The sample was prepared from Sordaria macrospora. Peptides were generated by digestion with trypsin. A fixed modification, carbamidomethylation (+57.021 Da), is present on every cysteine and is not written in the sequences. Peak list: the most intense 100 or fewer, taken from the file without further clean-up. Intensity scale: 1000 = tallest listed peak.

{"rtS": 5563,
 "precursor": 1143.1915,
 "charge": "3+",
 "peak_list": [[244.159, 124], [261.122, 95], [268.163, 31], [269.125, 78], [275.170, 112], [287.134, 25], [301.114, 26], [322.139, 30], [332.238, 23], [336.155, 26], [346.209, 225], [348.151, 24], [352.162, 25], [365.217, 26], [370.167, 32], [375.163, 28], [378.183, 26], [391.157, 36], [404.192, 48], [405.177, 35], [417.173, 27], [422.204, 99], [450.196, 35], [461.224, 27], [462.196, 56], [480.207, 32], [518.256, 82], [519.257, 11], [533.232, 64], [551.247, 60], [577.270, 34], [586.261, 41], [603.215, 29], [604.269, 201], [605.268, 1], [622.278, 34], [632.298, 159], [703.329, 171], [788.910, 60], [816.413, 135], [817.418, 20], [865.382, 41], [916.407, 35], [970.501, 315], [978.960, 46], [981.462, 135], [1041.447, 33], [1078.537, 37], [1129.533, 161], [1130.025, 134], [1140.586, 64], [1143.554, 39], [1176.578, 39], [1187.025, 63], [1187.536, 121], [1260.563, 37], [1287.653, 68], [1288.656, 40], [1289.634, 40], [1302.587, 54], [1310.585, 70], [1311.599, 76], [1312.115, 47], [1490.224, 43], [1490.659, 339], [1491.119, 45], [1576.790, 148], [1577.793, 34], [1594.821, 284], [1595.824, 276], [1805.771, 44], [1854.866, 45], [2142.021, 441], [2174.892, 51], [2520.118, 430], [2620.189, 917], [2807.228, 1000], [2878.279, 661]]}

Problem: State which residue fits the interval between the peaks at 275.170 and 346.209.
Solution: The spacing comes out at 71.039. That corresponds to alanine (A), residue mass 71.037.

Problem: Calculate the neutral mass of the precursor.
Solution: The expression (m/z − 1.00728) × 3 evaluates to 3426.553 Da.

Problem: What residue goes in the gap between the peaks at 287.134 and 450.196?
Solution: Delta = 163.062; match: tyrosine (Y) (residue mass 163.063).

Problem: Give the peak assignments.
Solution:
y3 +AGK 275.170
y4 +A 346.209
y5 +D 461.224
y6 +G 518.256
y7 +N 632.298
y8 +A 703.329
y9 +L 816.413
y11 +YV 1078.537
y15 1576.790
y15++ 788.910
y17 +YD 1854.866
y19 +WT 2142.021
y23 2620.189
y23++ 1310.585
b4 287.134
b5 +Y 450.196
b6 +T 551.247
b7 +A 622.278
b4-H2O 269.125
b6-H2O 533.232
b7-H2O 604.269
a5 422.204
internal-GYT 322.139
internal-YTA 336.155
y6 isotope 519.257
b7-H2O isotope 605.268
y9 isotope 817.418
y15 isotope 1577.793

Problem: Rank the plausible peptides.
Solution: AASGYTAWTFDDWTYDNLRDYVLANGDAAGK
Est. probability: 0.99
Competing matches: nothing close

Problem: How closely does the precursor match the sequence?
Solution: Referenced to the computed m/z of 1143.1882, the error is +2.8 ppm.